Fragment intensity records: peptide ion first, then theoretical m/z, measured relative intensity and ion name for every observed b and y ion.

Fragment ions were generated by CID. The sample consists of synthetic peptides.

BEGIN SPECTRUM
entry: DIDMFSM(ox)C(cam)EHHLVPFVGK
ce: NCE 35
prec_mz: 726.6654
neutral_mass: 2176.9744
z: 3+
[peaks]
peak 975.439 / 1.00 (y16++)
peak 852.405 / 0.77 (y14++)
peak 778.871 / 0.70 (y13++)
peak 917.925 / 0.29 (y15++)
peak 344.145 / 0.25 (b3)
peak 547.324 / 0.17 (y5)
peak 709.286 / 0.11 (b6)
peak 816.336 / 0.09 (b13++)
peak 622.254 / 0.07 (b5)
peak 661.837 / 0.07 (y11++)
peak 646.392 / 0.06 (y6)
peak 710.260 / 0.06 (b11++)
peak 229.118 / 0.06 (b2)
peak 1016.352 / 0.05 (b8)
peak 1016.442 / 0.05 (b17++)
peak 987.931 / 0.05 (b16++)
peak 735.355 / 0.05 (y12++)
peak 475.186 / 0.04 (b4)
peak 766.802 / 0.04 (b12++)
peak 938.397 / 0.04 (b15++)
peak 448.771 / 0.03 (y8++)
peak 759.476 / 0.02 (y7)
peak 517.301 / 0.02 (y9++)
peak 896.535 / 0.02 (y8)
peak 303.203 / 0.02 (y3)
peak 1033.594 / 0.01 (y9)
peak 1631.665 / 0.01 (b13)
peak 856.322 / 0.01 (b7)
peak 1145.395 / 0.01 (b9)
peak 864.863 / 0.01 (b14++)
peak 1282.454 / 0.01 (b10)
peak 450.271 / 0.01 (y4)
peak 1322.667 / 0.01 (y11)
peak 274.166 / 0.01 (y5++)
peak 323.700 / 0.01 (y6++)
peak 1162.637 / 0.01 (y10)
peak 1532.597 / 0.01 (b12)
peak 204.134 / 0.01 (y2)
peak 1419.513 / 0.01 (b11)
END SPECTRUM

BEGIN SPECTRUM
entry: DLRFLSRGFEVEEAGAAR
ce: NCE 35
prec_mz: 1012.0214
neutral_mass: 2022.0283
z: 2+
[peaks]
peak 954.508 / 1.00 (y17++)
peak 924.966 / 0.24 (b17++)
peak 945.526 / 0.24 (b8)
peak 1135.538 / 0.13 (y11)
peak 445.252 / 0.09 (y5)
peak 802.405 / 0.09 (y8)
peak 574.294 / 0.08 (y6)
peak 1449.749 / 0.07 (b12)
peak 819.915 / 0.05 (y15++)
peak 888.505 / 0.05 (b7)
peak 889.447 / 0.05 (b16++)
peak 1221.637 / 0.04 (b10)
peak 1578.791 / 0.04 (b13)
peak 931.448 / 0.02 (y9)
peak 725.378 / 0.02 (b12++)
peak 789.899 / 0.02 (b13++)
peak 1092.595 / 0.02 (b9)
peak 1320.706 / 0.02 (b11)
peak 1078.516 / 0.02 (y10)
peak 825.418 / 0.02 (b14++)
peak 1291.639 / 0.02 (y12)
peak 732.404 / 0.01 (b6)
peak 646.323 / 0.01 (y12++)
peak 645.372 / 0.01 (b5)
peak 1848.924 / 0.01 (b17)
peak 703.337 / 0.01 (y7)
peak 385.219 / 0.01 (b3)
peak 1378.671 / 0.01 (y13)
peak 1638.823 / 0.01 (y15)
peak 660.857 / 0.01 (b11++)
peak 1491.755 / 0.01 (y14)
peak 532.288 / 0.01 (b4)
peak 374.215 / 0.01 (y4)
peak 611.322 / 0.01 (b10++)
peak 746.381 / 0.01 (y14++)
peak 1649.828 / 0.01 (b14)
peak 1777.887 / 0.01 (b16)
peak 1706.850 / 0.01 (b15)
peak 317.193 / 0.01 (y3)
peak 568.273 / 0.01 (y11++)
END SPECTRUM

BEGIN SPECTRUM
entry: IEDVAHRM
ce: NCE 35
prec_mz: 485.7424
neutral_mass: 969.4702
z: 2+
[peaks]
peak 728.351 / 1.00 (y6)
peak 514.255 / 0.95 (y4)
peak 364.679 / 0.66 (y6++)
peak 429.200 / 0.63 (y7++)
peak 443.218 / 0.51 (y3)
peak 358.161 / 0.48 (b3)
peak 613.324 / 0.36 (y5)
peak 243.134 / 0.34 (b2)
peak 411.217 / 0.33 (b7++)
peak 306.159 / 0.21 (y2)
peak 857.393 / 0.13 (y7)
peak 457.229 / 0.12 (b4)
peak 665.325 / 0.11 (b6)
peak 307.166 / 0.08 (y5++)
peak 528.266 / 0.05 (b5)
peak 257.631 / 0.04 (y4++)
peak 821.426 / 0.02 (b7)
peak 150.058 / 0.01 (y1)
peak 333.166 / 0.01 (b6++)
END SPECTRUM

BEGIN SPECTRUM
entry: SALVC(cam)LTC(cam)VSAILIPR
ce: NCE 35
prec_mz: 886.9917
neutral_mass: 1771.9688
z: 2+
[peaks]
peak 751.415 / 1.00 (y13++)
peak 868.561 / 0.69 (y8)
peak 1501.812 / 0.36 (b14)
peak 1501.823 / 0.36 (y13)
peak 1388.728 / 0.23 (b13)
peak 843.476 / 0.19 (y15++)
peak 769.493 / 0.18 (y7)
peak 385.256 / 0.15 (y3)
peak 498.340 / 0.15 (y4)
peak 272.160 / 0.13 (b3)
peak 272.172 / 0.13 (y2)
peak 1275.644 / 0.11 (b12)
peak 1129.640 / 0.11 (y10)
peak 611.424 / 0.11 (y5)
peak 682.461 / 0.09 (y6)
peak 1028.592 / 0.09 (y9)
peak 1162.559 / 0.06 (b11)
peak 1091.522 / 0.06 (b10)
peak 1402.755 / 0.05 (y12)
peak 1004.490 / 0.04 (b9)
peak 1598.865 / 0.04 (b15)
peak 701.881 / 0.03 (y12++)
peak 807.957 / 0.03 (y14++)
peak 565.324 / 0.03 (y10++)
peak 621.866 / 0.03 (y11++)
peak 644.344 / 0.03 (b6)
peak 1242.724 / 0.03 (y11)
peak 745.391 / 0.02 (b7)
peak 531.260 / 0.02 (b5)
peak 905.422 / 0.02 (b8)
peak 371.229 / 0.01 (b4)
peak 514.800 / 0.01 (y9++)
END SPECTRUM

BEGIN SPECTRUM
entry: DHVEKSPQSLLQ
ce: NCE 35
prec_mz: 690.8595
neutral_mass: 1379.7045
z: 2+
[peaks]
peak 617.825 / 1.00 (b11++)
peak 609.299 / 0.65 (b5)
peak 1029.557 / 0.21 (y9)
peak 1121.559 / 0.19 (b10)
peak 1128.626 / 0.19 (y10)
peak 253.093 / 0.15 (b2)
peak 561.283 / 0.15 (b10++)
peak 352.162 / 0.14 (b3)
peak 1234.643 / 0.13 (b11)
peak 481.204 / 0.12 (b4)
peak 772.420 / 0.11 (y7)
peak 633.346 / 0.11 (y11++)
peak 900.515 / 0.10 (y8)
peak 921.442 / 0.09 (b8)
peak 260.160 / 0.09 (y2)
peak 696.331 / 0.04 (b6)
peak 1008.474 / 0.04 (b9)
peak 460.277 / 0.03 (y4)
peak 461.225 / 0.02 (b8++)
peak 373.245 / 0.01 (y3)
peak 504.741 / 0.01 (b9++)
peak 793.384 / 0.01 (b7)
peak 588.335 / 0.01 (y5)
peak 564.817 / 0.01 (y10++)
peak 515.282 / 0.01 (y9++)
peak 397.196 / 0.01 (b7++)
peak 685.388 / 0.01 (y6)
peak 1265.685 / 0.01 (y11)
END SPECTRUM

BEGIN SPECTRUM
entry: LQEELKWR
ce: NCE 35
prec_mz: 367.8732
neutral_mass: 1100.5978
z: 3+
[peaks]
peak 430.735 / 1.00 (y6++)
peak 494.764 / 0.76 (y7++)
peak 301.692 / 0.51 (y4++)
peak 242.150 / 0.17 (b2)
peak 500.235 / 0.08 (b4)
peak 361.198 / 0.08 (y2)
peak 489.293 / 0.02 (y3)
peak 602.377 / 0.01 (y4)
peak 245.150 / 0.01 (y3++)
peak 175.119 / 0.01 (y1)
peak 371.193 / 0.01 (b3)
peak 371.211 / 0.01 (b6++)
peak 731.420 / 0.01 (y5)
peak 613.319 / 0.01 (b5)
peak 181.103 / 0.01 (y2++)
peak 464.250 / 0.01 (b7++)
peak 741.414 / 0.01 (b6)
END SPECTRUM

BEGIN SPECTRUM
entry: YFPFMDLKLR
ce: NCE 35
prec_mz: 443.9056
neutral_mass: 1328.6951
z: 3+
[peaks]
peak 510.289 / 1.00 (y8++)
peak 311.139 / 0.15 (b2)
peak 265.195 / 0.02 (y4++)
peak 583.823 / 0.01 (y9++)
peak 461.763 / 0.01 (y7++)
peak 416.298 / 0.01 (y3)
peak 801.328 / 0.01 (b6)
peak 408.192 / 0.01 (b3)
peak 288.203 / 0.01 (y2)
peak 775.449 / 0.01 (y6)
peak 529.382 / 0.01 (y4)
peak 644.409 / 0.01 (y5)
peak 322.708 / 0.01 (y5++)
peak 175.119 / 0.01 (y1)
peak 578.299 / 0.01 (b9++)
peak 555.260 / 0.01 (b4)
peak 521.757 / 0.01 (b8++)
peak 686.301 / 0.01 (b5)
peak 208.653 / 0.01 (y3++)
peak 1042.507 / 0.01 (b8)
peak 922.518 / 0.01 (y7)
END SPECTRUM